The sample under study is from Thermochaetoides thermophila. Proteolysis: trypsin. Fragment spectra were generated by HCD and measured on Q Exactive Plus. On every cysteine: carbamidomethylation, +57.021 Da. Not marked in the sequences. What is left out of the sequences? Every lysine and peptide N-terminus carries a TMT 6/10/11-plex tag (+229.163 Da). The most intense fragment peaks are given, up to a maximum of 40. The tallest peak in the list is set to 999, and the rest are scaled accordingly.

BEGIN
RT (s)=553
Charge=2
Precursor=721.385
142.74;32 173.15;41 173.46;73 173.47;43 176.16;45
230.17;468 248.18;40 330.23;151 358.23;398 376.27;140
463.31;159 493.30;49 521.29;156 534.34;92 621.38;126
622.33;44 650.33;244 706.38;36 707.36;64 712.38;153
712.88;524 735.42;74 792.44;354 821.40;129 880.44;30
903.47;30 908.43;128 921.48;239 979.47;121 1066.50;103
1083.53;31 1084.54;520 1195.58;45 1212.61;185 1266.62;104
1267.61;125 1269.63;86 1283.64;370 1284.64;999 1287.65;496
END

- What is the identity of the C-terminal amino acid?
  Lysine, symbol K.

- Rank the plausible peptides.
  QYEGNSASK
Chance of being right: 99%

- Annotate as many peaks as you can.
    230.17 cleaved tag
  330.23 a1
  358.23 b1
  376.27 y1
  463.31 y2
  493.30 a2
  521.29 b2
  534.34 y3
  621.38 y4
  650.33 b3
  707.36 b4
  712.38 precursor-H2O^2
  712.88 precursor-NH3^2
  735.42 y5
  792.44 y6
  821.40 b5
  880.44 a6
  903.47 y7-H2O
  908.43 b6
  921.48 y7
  979.47 b7
  1066.50 b8
  1084.54 y8

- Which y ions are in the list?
  y1, y2, y3, y4, y5, y6, y7 and y8.

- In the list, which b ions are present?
  b1, b2, b3, b4, b5, b6, b7 and b8.

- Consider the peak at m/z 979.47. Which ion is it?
  The annotation at m/z 979.47 is b7, which stands for the first 7 residues (QYEGNSA), charge 1+.